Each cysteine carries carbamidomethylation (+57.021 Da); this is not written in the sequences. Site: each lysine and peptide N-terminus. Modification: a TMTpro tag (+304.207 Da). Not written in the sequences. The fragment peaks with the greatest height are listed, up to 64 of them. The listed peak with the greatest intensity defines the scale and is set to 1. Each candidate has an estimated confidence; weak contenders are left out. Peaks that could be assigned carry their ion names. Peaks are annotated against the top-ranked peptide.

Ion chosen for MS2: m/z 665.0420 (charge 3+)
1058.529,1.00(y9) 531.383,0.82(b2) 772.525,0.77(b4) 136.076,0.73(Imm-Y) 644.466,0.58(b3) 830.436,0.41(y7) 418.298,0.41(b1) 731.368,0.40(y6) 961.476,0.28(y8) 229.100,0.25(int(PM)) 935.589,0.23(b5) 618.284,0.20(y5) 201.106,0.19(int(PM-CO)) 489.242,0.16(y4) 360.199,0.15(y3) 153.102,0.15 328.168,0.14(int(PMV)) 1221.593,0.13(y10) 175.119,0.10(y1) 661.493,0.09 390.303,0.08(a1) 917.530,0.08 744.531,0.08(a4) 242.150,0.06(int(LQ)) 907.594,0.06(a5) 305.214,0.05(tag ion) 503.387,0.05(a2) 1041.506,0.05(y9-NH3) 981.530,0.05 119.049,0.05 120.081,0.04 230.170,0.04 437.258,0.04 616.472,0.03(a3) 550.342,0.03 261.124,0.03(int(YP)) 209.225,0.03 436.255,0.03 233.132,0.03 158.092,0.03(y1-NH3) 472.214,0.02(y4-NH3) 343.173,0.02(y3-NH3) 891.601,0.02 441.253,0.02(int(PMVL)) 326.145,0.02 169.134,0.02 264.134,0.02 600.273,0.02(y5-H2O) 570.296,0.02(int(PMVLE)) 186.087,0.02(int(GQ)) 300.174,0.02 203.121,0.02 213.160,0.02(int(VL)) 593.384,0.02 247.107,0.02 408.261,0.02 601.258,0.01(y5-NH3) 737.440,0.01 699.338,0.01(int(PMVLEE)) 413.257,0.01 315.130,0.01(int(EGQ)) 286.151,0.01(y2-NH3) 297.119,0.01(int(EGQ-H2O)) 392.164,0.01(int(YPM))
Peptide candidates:
- LILQYPMVLEEGQR	secure, 99%
Mods: only the fixed ones
Molecular formula: C84[13C]7H150N20[15N]2O25S
Monoisotopic mass: 1992.1039 Da
Precursor error: +0.1 ppm
Protein match: Elongation factor Tu (TUFM, A0A9F2NV72)
Order taken from the database: G12-Q13

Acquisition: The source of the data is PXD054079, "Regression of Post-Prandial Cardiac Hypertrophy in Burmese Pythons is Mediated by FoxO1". Taxonomy: Python bivittatus. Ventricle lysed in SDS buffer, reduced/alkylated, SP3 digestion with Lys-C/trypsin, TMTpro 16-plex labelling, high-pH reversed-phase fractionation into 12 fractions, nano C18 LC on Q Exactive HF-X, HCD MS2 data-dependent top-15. The protease used was trypsin. The instrument used was Q Exactive HF-X. The peak lists were processed by MaxQuant, which moves fragments of known charge to their 1+ m/z.